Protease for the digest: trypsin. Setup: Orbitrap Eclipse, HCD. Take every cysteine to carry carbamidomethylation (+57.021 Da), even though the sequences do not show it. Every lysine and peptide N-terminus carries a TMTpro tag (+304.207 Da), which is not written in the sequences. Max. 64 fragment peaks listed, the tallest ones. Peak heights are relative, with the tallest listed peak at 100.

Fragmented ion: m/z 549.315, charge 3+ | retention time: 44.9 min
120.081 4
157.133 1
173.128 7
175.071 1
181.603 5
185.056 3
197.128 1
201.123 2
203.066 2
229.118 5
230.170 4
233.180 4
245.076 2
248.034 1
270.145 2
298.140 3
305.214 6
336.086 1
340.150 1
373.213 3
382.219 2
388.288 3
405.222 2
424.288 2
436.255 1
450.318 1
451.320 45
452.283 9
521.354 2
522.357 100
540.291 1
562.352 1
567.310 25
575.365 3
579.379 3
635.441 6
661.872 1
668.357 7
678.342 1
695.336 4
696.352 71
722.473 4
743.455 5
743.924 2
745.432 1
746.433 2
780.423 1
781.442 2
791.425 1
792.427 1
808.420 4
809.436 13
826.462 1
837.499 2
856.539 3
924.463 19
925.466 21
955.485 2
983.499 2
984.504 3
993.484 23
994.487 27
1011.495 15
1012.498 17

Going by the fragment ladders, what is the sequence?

The precursor, m/z 549.315 with charge state 3+, has neutral mass 1644.923 Da.

y fragments, read from the C-terminus, starting with one water and one proton (19.018):
y1 451.320: +432.302 = K(+304.21)
y2 522.357: +71.037 = A
y3 635.441: +113.084 = L/I
y4 722.473: +87.032 = S
y5 837.499: +115.026 = D
Step from the final y ion to the whole peptide (MH+): 808.43 = an unread stretch

b series, read from the N-terminus, beginning at a proton (1.007):
b1 452.283: +451.276 = F with the terminal +304.21
b2 567.310: +115.027 = D
b3 696.352: +129.042 = E
b4 809.436: +113.084 = L/I
b5 924.463: +115.027 = D
b6 1011.495: +87.032 = S
MH+ minus water minus the last b ion: 616.42 = an unread stretch

Answer: the peptide is FDELDSIAK, with calculated mass 1644.922 Da. The ladders do not distinguish L from I.

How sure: secure
Annotated peaks: 120.08 (Imm-F); 173.13 (SI-CO internal); 175.07 (DS-CO internal); 185.06 (DS-H2O internal); 201.12 (SI internal); 203.07 (DS internal); 229.12 (LD internal); 245.08 (DE internal); 305.21 (intact tag); 424.29 (a1); 451.32 (y1); 452.28 (b1); 522.36 (y2); 567.31 (b2); 635.44 (y3); 668.36 (a3); 678.34 (b3-H2O); 696.35 (b3); 722.47 (y4); 781.44 (a4); 791.43 (b4-H2O); 809.44 (b4); 837.50 (y5); 924.46 (b5); 925.47 (b5 M+1); 983.50 (a6); 993.48 (b6-H2O); 994.49 (b6-H2O M+1); 1011.50 (b6); 1012.50 (b6 M+1)